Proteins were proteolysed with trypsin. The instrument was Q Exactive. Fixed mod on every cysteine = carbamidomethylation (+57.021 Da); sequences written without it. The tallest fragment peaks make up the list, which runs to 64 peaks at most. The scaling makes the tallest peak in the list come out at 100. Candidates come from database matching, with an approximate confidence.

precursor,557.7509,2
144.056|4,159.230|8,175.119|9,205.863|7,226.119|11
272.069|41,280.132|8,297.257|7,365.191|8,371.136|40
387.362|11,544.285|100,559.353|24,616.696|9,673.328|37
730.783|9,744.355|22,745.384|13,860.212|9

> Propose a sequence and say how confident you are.
1) (pyro)-QCVAEGSPQR: 0.99

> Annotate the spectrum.
175.119  y1 +R
544.285  y5
673.328  y6 +E
744.355  y7 +A
272.069  b2 +(pyro)-QC
371.136  b3 +V
226.119  internal PQ

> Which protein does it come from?
Nidogen-1 (NID1, P14543), residues 424 to 433.

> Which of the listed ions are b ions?
b2 and b3.

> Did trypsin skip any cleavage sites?
Zero.

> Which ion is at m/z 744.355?
The ion y7 accounts for m/z 744.355: the last 7 residues (AEGSPQR), charge 1+.